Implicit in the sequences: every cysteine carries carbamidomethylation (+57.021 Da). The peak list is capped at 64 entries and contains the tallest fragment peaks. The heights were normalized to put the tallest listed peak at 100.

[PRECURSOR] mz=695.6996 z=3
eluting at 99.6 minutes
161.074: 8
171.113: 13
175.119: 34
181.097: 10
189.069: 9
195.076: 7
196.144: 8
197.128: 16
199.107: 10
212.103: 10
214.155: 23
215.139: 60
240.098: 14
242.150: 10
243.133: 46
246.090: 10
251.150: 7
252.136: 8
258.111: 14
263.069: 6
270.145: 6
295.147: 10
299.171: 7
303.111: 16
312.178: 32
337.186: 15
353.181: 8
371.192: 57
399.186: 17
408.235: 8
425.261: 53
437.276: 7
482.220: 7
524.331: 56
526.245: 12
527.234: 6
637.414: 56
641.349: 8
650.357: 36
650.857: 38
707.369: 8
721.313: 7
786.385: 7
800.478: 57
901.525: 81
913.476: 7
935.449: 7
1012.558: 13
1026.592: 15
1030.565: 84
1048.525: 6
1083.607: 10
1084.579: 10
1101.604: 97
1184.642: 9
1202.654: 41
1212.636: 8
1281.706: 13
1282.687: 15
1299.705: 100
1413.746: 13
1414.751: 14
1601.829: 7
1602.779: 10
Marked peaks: 175.119 y1 +R | 312.178 y2 +H | 425.261 y3 +L | 524.331 y4 +V | 637.414 y5 +L | 800.478 y6 +Y | 901.525 y7 +T | 1030.565 y8 +E | 1101.604 y9 +A | 1202.654 y10 +T | 1299.705 y11 +P | 650.357 y11^2+ | 1413.746 y12 +N | 243.133 b2 +LE | 371.192 b3 +Q | 786.385 b7 | 408.235 y3-NH3 | 1012.558 y8-H2O | 1084.579 y9-NH3 | 1184.642 y10-H2O | 1281.706 y11-H2O | 1282.687 y11-NH3 | 641.349 y11-H2O^2+ | 353.181 b3-H2O | 215.139 a2 | 161.074 internal-GM-CO | 171.113 internal-IG | 181.097 internal-PT-H2O | 189.069 internal-GM | 199.107 internal-PT | 212.103 internal-NP | 214.155 internal-QI-CO | 240.098 internal-EQ-H2O | 242.150 internal-QI | 246.090 internal-MN | 251.150 internal-LH | 252.136 internal-PTA-H2O | 258.111 internal-EQ | 270.145 internal-PTA | 299.171 internal-QIG | 303.111 internal-GMN | 399.186 internal-PTAE | 650.857 y11^2+ isotope | 1414.751 y12 isotope
Peptide call: LEQIGMNPTAETYLVLHR, 99%
Modifications: none
Chemical formula: C92H149N25O28S
Error: +2.2 ppm
Bond coverage: 14 of 17
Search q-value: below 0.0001
Species: Mytilus edulis
Neutral mass: 2084.077 Da
Residues the ladder does not order: L1-E2, I4-M6

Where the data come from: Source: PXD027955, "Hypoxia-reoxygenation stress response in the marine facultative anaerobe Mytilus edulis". The sample material stems from Mytilus edulis. Recorded for this sample: material: digestive gland mitochondria; extract: phosphoprotein enrichment; treatment: hypoxia-reoxygenation (10 min anoxia, 15 min reoxygenation). Proteins were proteolysed with trypsin. Data acquired on Q Exactive.